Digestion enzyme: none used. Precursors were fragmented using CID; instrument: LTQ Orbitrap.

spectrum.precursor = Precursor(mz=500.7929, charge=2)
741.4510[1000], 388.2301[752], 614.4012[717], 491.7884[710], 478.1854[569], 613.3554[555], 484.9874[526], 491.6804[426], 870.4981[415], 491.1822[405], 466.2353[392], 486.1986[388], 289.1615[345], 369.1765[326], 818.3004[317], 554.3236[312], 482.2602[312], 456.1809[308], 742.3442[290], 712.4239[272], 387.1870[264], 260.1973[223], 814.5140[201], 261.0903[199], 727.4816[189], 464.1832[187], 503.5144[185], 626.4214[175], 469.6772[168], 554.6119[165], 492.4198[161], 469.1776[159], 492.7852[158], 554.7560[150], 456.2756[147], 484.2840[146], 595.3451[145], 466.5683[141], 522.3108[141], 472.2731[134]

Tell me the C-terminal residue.
R, that is, arginine.

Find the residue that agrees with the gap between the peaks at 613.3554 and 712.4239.
Subtraction gives 99.0685, which matches the residue mass of valine (V) (99.0684).

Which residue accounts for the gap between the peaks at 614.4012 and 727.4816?
Delta = 113.0804; match: leucine or isoleucine (L/I) (residue mass 113.0841).

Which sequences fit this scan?
DASLLIVNR
Conf.: probable, 90%
Could also be: ADVTLLVGGR, outside chance, 10%
The fragments do not clearly separate these candidates.

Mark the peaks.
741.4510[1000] none, 388.2301[752] y3, 614.4012[717] y5, 491.7884[710] parent-H2O(2+), 478.1854[569] none, 613.3554[555] b6, 484.9874[526] none, 491.6804[426] none, 870.4981[415] none, 491.1822[405] none, 466.2353[392] none, 486.1986[388] none, 289.1615[345] y2, 369.1765[326] b4-H2O, 818.3004[317] none, 554.3236[312] none, 482.2602[312] b5-H2O, 456.1809[308] none, 742.3442[290] none, 712.4239[272] b7, 387.1870[264] b4, 260.1973[223] none, 814.5140[201] y7, 261.0903[199] none, 727.4816[189] y6, 464.1832[187] none, 503.5144[185] none, 626.4214[175] none, 469.6772[168] none, 554.6119[165] none, 492.4198[161] none, 469.1776[159] none, 492.7852[158] none, 554.7560[150] none, 456.2756[147] none, 484.2840[146] y4-NH3, 595.3451[145] b6-H2O, 466.5683[141] none, 522.3108[141] none, 472.2731[134] none